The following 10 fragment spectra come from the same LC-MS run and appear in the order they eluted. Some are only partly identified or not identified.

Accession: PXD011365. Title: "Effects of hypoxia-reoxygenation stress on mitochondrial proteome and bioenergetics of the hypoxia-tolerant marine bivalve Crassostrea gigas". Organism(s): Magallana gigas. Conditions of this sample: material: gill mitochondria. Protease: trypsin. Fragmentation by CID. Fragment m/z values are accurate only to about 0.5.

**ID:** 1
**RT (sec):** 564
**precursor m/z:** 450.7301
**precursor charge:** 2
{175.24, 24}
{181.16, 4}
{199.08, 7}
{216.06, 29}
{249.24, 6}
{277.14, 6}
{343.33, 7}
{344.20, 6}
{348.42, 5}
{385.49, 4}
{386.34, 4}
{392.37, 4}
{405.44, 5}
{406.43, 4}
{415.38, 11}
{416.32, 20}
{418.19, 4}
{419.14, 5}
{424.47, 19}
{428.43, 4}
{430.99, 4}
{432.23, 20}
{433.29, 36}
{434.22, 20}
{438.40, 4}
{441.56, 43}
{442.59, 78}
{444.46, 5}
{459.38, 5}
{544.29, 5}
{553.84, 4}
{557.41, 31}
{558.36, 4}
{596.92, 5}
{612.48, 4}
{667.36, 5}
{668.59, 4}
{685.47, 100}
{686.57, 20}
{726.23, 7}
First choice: SQQDGPLR (85%)
Mods: none | Precursor error: -0.5 ppm | Neutral mass: 899.446 Da
Assigned peaks: 175.24: y1 | 199.08: b2-NH3 | 216.06: b2 | 343.33: y6^2 | 344.20: b3 | 385.49: y3 | 441.56: precursor-H2O^2 | 459.38: b4 | 557.41: y5 | 558.36: y5 iso1 | 667.36: y6-H2O | 685.47: y6 | 686.57: y6 iso1

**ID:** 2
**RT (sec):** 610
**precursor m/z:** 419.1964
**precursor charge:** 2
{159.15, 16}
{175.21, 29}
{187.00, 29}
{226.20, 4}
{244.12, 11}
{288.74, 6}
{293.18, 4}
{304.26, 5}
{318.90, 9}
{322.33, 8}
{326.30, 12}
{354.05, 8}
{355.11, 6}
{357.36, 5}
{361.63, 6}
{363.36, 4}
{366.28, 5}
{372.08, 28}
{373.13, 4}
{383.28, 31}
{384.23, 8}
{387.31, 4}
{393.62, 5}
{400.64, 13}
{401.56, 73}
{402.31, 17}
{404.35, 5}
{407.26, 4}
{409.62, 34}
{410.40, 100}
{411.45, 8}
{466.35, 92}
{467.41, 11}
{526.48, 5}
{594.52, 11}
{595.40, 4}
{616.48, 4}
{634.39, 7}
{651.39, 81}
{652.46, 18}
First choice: DAGQGSFR (98%)
Mods: none | Precursor error: +0.7 ppm | Neutral mass: 836.378 Da
Assigned peaks: 159.15: a2 | 175.21: y1 | 187.00: b2 | 226.20: b3-H2O | 244.12: b3 | 304.26: y2-H2O | 322.33: y2 | 326.30: y6^2 | 372.08: b4 | 373.13: b4 iso1 | 410.40: precursor-H2O^2 | 466.35: y4 | 467.41: y4 iso1 | 594.52: y5 | 595.40: y5 iso1 | 634.39: y6-NH3 | 651.39: y6 | 652.46: y6 iso1

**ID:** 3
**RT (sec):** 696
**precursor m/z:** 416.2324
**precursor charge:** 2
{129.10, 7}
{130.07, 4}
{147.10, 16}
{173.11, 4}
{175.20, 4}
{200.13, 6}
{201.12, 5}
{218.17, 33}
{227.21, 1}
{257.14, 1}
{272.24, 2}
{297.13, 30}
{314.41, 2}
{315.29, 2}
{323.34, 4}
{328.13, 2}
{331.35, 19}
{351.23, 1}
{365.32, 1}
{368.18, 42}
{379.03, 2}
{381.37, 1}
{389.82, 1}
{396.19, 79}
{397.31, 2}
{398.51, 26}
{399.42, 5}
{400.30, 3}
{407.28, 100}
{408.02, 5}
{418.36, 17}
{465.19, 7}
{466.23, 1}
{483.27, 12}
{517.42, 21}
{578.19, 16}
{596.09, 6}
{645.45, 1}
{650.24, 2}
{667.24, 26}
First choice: EGQVSLAK (99%)
Mods: none | Precursor error: +0.6 ppm | Neutral mass: 830.450 Da
Assigned peaks: 129.10: y1-H2O | 147.10: y1 | 200.13: y2-H2O | 218.17: y2 | 297.13: b3-H2O | 323.34: y6^2 | 331.35: y3 | 396.19: b4-H2O | 407.28: precursor-H2O^2 | 418.36: y4 | 483.27: b5-H2O | 517.42: y5

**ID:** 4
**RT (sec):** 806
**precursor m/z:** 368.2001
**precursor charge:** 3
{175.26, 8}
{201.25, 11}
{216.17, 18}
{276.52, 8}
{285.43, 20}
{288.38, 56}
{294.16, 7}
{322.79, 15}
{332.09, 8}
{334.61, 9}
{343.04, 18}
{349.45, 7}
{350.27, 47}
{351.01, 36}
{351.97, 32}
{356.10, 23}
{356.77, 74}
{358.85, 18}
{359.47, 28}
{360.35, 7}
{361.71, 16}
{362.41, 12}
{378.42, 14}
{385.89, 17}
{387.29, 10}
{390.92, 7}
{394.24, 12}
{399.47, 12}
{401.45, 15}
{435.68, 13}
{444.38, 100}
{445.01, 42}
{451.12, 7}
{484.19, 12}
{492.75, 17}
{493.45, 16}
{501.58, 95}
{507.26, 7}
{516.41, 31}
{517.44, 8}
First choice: not identified
Neutral mass: 1101.578 Da

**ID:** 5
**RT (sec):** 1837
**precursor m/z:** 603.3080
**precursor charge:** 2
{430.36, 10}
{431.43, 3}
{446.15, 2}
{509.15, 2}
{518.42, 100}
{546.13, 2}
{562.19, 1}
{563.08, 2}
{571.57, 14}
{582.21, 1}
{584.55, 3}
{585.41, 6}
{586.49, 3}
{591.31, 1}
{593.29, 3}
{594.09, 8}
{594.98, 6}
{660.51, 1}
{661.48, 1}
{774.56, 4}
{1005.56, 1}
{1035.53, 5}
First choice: unassigned
Neutral mass: 1204.601 Da

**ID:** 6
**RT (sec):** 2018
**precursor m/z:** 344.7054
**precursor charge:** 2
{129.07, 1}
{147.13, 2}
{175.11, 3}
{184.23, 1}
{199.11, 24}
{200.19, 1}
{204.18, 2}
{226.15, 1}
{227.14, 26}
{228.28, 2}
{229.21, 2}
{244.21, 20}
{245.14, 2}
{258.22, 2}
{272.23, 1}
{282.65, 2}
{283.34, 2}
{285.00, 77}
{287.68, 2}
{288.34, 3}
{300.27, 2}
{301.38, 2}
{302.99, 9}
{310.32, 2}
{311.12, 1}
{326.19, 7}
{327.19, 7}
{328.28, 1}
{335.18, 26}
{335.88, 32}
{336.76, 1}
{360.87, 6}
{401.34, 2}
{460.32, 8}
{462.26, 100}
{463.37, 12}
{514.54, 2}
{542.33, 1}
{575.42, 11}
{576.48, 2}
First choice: unknown
Neutral mass: 687.396 Da

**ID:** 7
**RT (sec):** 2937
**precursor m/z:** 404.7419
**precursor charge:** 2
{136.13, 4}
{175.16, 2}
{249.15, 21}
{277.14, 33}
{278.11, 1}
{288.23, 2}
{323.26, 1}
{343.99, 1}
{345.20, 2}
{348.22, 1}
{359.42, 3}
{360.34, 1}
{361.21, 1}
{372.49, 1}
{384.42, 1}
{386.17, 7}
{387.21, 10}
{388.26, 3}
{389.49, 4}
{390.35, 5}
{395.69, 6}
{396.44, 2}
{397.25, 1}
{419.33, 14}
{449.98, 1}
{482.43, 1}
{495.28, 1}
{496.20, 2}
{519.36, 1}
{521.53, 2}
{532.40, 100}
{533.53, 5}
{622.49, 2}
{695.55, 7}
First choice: no reliable match
Neutral mass: 807.469 Da

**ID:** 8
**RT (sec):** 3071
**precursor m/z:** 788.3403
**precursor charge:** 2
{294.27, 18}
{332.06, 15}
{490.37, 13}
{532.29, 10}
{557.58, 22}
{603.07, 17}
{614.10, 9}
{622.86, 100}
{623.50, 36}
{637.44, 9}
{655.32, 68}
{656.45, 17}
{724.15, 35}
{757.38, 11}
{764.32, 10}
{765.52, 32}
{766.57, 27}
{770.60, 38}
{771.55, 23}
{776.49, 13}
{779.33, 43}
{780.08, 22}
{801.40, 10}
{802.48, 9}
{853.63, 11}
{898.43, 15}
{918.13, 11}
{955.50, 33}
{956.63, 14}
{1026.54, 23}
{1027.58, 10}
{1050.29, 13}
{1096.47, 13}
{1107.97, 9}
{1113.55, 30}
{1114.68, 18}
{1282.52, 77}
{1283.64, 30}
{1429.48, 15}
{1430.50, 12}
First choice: [Acetyl]-SSDMSAGDFRGEFK (98%)
Mods: acetylation on the N-terminus | Precursor error: -0.7 ppm | Neutral mass: 1574.666 Da
Assigned peaks: 294.27: y2 | 332.06: b3 | 532.29: b5-H2O | 557.58: y10^2 | 622.86: y11^2 | 724.15: y13^2 | 779.33: precursor-H2O^2 | 898.43: y7 | 955.50: y8 | 956.63: y8 iso1 | 1026.54: y9 | 1027.58: y9 iso1 | 1096.47: b10 | 1113.55: y10 | 1114.68: y10 iso1 | 1282.52: b12 | 1283.64: b12 iso1

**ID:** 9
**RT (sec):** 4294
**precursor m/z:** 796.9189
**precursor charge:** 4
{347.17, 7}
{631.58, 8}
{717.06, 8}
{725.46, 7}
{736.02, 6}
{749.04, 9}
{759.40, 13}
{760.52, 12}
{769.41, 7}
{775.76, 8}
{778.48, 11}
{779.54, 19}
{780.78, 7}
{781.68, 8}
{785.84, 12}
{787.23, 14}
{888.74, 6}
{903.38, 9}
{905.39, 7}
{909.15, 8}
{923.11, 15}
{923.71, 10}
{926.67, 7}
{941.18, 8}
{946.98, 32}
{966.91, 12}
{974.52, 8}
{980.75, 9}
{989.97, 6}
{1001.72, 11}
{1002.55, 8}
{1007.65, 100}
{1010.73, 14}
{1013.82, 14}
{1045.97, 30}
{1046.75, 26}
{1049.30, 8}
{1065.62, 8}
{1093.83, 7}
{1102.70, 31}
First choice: SSITAMQGTTATIFKEQSLTSIEQNVATVK (90%)
Mods: none | Precursor error: +4.1 ppm | Neutral mass: 3183.646 Da
Assigned peaks: 347.17: y3 | 631.58: y6 | 759.40: y7 | 909.15: y25^3 | 1001.72: y9 | 1002.55: y9 iso1

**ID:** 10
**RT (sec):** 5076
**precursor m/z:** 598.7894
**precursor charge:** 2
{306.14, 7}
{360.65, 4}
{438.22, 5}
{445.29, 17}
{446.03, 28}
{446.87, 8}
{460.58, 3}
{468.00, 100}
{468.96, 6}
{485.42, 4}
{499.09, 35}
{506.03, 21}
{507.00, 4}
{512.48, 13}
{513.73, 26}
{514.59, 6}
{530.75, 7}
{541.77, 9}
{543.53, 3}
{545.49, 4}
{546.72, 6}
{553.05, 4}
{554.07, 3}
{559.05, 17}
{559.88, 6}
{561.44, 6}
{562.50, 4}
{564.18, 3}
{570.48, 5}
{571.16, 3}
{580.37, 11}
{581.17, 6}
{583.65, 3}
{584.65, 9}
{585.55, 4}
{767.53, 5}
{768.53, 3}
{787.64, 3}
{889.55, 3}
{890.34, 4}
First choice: no reliable match
Neutral mass: 1195.564 Da